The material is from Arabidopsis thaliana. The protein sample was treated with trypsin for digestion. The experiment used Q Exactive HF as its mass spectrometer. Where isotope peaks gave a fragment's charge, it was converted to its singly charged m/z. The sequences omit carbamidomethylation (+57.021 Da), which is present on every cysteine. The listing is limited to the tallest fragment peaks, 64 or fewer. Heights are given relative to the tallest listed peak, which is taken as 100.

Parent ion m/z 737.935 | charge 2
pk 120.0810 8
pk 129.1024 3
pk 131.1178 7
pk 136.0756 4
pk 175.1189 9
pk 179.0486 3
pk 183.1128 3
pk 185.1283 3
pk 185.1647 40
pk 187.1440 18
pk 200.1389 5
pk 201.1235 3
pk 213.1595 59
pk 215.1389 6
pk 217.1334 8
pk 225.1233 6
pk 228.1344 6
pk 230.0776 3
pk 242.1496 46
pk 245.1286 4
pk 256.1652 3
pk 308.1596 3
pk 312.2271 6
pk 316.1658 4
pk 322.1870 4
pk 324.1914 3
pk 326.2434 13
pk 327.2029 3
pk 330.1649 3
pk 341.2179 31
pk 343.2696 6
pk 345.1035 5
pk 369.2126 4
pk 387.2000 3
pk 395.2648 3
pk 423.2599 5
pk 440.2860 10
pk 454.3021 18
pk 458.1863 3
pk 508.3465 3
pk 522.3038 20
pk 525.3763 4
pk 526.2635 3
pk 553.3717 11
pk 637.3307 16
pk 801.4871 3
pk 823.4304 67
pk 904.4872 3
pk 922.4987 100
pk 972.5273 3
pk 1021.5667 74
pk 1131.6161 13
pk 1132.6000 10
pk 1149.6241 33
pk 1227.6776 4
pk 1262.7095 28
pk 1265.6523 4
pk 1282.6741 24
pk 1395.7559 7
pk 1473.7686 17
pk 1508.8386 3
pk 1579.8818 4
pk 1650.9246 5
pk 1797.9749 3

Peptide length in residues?
13 residues long.

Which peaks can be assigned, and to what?
m/z 175.1189: y1 +R
m/z 322.1870: y2 +F
m/z 522.3038: y4 +SI
m/z 637.3307: y5 +D
m/z 823.4304: y7 +SV
m/z 922.4987: y8 +V
m/z 1021.5667: y9 +V
m/z 1149.6241: y10 +Q
m/z 1262.7095: y11 +L
m/z 213.1595: b2 +LV
m/z 326.2434: b3 +L
m/z 454.3021: b4 +Q
m/z 553.3717: b5 +V
m/z 904.4872: y8-H2O
m/z 1131.6161: y10-H2O
m/z 1132.6000: y10-NH3
m/z 185.1647: a2
m/z 525.3763: a5
m/z 183.1128: internal-SI-H2O
m/z 200.1389: internal-QV-CO
m/z 201.1235: internal-SI
m/z 228.1344: internal-QV
m/z 242.1496: internal-LQ
m/z 327.2029: internal-QVV
m/z 341.2179: internal-VLQ
m/z 440.2860: internal-VLQV
m/z 120.0810: F immonium

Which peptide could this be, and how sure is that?
LVLQVVSVDSIFR [99%]

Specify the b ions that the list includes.
b2, b3, b4 and b5.

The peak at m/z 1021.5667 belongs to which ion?
The signal at m/z 1021.5667 corresponds to y9, namely the last 9 residues (VVSVDSIFR), charge 1+.

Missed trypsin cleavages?
Zero.